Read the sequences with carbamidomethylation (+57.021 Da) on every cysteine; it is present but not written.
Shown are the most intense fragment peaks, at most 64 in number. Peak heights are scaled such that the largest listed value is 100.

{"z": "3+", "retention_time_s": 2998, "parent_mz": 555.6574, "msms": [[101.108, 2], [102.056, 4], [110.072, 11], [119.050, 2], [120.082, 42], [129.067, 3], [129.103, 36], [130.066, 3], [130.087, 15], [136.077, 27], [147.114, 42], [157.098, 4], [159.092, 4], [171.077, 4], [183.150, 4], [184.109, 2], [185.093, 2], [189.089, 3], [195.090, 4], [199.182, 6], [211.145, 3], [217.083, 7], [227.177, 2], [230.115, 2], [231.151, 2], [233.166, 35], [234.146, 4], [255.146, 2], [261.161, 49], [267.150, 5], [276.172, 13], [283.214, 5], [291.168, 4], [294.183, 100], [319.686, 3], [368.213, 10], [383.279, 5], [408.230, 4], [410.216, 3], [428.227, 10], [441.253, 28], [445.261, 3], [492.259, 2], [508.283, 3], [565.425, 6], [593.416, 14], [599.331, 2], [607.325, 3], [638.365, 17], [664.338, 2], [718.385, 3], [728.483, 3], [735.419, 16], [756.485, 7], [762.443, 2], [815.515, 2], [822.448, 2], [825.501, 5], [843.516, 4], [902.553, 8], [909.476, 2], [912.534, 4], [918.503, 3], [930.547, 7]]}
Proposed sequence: LIRPIYSSPPIHGSK
Estimated confidence: 99%
Other candidates: none in contention
PTMs: none
Elemental formula: C77H125N21O20
Theoretical neutral mass: 1663.9410 Da
Intensity explained: 45%
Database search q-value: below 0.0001
From protein: Aspartate transaminase (AAT1, A0A1D8PHC9)
Position in protein: 318-332
Taxon: Candida albicans
Matched peaks: 101.108 immonium K; 110.072 immonium H; 129.103 y1-H2O; 130.087 y1-NH3; 136.077 immonium Y; 147.114 y1; 199.182 a2; 227.177 b2; 234.146 y2; 291.168 y3; 319.686 y6 2+; 368.213 y7 2+; 383.279 b3; 410.216 y4-H2O; 428.227 y4; 445.261 internal PPIH; 492.259 internal PIHGS; 565.425 a5; 593.416 b5; 638.365 y6; 718.385 y7-NH3; 728.483 a6; 735.419 y7; 756.485 b6; 815.515 a7; 822.448 y8; 825.501 b7-H2O; 843.516 b7; 902.553 a8; 909.476 y9; 912.534 b8-H2O; 930.547 b8

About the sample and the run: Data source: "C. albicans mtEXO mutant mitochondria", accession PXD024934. Sample source (organism): Candida albicans. Recorded for this sample: material: isolated mitochondria; extract: FASP trypsin digest. The proteins underwent trypsin digestion. Instrument and fragmentation method: LTQ Orbitrap Elite, HCD.